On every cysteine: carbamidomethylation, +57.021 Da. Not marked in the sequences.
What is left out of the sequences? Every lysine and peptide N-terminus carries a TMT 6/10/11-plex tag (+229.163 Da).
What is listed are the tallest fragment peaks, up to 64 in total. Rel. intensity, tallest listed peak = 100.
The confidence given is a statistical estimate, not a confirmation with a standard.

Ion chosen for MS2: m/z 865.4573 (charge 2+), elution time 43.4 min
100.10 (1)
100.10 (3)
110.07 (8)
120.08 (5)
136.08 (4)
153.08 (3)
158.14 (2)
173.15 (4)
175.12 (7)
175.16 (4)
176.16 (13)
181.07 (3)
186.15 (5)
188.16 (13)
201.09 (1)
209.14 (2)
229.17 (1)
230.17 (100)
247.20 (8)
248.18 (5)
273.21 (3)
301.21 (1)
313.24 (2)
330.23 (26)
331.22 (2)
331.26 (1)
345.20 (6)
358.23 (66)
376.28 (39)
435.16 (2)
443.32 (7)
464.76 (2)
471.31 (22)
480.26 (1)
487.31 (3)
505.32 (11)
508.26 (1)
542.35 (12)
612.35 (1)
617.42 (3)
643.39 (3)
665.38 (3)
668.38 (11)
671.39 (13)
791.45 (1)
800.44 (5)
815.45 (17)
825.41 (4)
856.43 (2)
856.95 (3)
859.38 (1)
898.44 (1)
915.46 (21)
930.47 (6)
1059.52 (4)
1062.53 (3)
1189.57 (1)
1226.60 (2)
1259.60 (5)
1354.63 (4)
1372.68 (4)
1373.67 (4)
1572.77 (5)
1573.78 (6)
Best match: QIAEEDFYEK
Confidence in the match: 99%
Also possible: none in contention
Theoretical neutral mass: 1728.8976 Da; Intensity explained: 75%; Bonds covered: 9 of 9; Protein: DNA replication licensing factor MCM7 (Mcm7, Q61881); Protein positions: 326-335
Labelled peaks:
100.10 (1) n/a
100.10 (3) n/a
110.07 (8) n/a
120.08 (5) immonium F
136.08 (4) immonium Y
153.08 (3) n/a
158.14 (2) n/a
173.15 (4) n/a
175.12 (7) n/a
175.16 (4) n/a
176.16 (13) n/a
181.07 (3) n/a
186.15 (5) n/a
188.16 (13) n/a
201.09 (1) internal-AE
209.14 (2) n/a
229.17 (1) n/a
230.17 (100) intact tag
247.20 (8) n/a
248.18 (5) n/a
273.21 (3) n/a
301.21 (1) n/a
313.24 (2) n/a
330.23 (26) a1+
331.22 (2) n/a
331.26 (1) n/a
345.20 (6) n/a
358.23 (66) b1+
376.28 (39) y1+
435.16 (2) n/a
443.32 (7) a2+
464.76 (2) n/a
471.31 (22) b2+
480.26 (1) n/a
487.31 (3) y2-H2O+
505.32 (11) y2+
508.26 (1) n/a
542.35 (12) b3+
612.35 (1) n/a
617.42 (3) n/a
643.39 (3) a4+
665.38 (3) n/a
668.38 (11) y3+
671.39 (13) b4+
791.45 (1) n/a
800.44 (5) b5+
815.45 (17) y4+
825.41 (4) n/a
856.43 (2) n/a
856.95 (3) prec-NH3++
859.38 (1) n/a
898.44 (1) b6-NH3+
915.46 (21) b6+
930.47 (6) y5+
1059.52 (4) y6+
1062.53 (3) b7+
1189.57 (1) n/a
1226.60 (2) n/a
1259.60 (5) y8+
1354.63 (4) b9+
1372.68 (4) y9+
1373.67 (4) y9+ M+1
1572.77 (5) n/a
1573.78 (6) n/a

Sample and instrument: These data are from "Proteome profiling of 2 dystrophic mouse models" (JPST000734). Species sampled: Mus musculus. Recorded for this sample: strain: C57BL/6 background; material: tibialis anterior muscle; health: mixed: healthy and Duchenne muscular dystrophy models; multiplexed genotypes: wild type, mdx, mdx52 (3 mice each); fraction: IEF fraction 24. The protease here was trypsin. These are HCD spectra acquired on Q Exactive.